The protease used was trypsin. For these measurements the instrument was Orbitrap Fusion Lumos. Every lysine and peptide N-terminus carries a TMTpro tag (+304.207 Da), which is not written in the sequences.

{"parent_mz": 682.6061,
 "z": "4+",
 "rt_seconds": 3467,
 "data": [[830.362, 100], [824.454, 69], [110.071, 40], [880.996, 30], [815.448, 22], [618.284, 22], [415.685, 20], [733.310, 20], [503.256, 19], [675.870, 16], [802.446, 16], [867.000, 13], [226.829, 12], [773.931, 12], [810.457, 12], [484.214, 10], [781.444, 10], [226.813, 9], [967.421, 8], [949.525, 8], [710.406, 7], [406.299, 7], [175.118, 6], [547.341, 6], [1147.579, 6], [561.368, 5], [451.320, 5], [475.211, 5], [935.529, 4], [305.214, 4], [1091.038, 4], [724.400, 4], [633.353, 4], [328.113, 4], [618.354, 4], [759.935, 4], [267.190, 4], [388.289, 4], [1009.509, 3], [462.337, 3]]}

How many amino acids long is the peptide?
21 amino acid residues.

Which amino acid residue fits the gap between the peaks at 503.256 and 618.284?
The observed gap, 115.028, agrees with the residue mass of aspartate (D), 115.027.

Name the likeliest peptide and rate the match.
ELYAVANREPVTIHPDDAQER
Assignment confidence: 99%

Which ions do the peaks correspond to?
110.071 (imm. H); 175.118 (y1+); 305.214 (whole tag); 328.113 (PDD internal); 415.685 (y7++); 475.211 (y8-H2O++); 484.214 (y8++); 503.256 (y4+); 547.341 (b2+); 618.284 (y5+); 633.353 (b14+++); 675.870 (b9++); 710.406 (b3+); 724.400 (b10++); 733.310 (y6+); 773.931 (b11++); 781.444 (b4+); 815.448 (b12-H2O++); 824.454 (b12++); 830.362 (y7+); 880.996 (b13++); 949.525 (b14++); 967.421 (y8+); 1009.509 (y18++); 1091.038 (y19++); 1147.579 (y20++)

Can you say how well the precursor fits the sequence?
The m/z should be 682.6060 in theory, so the error is +0.2 ppm.

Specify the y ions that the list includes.
y1, y4, y5, y6, y7, y8, y18, y19 and y20.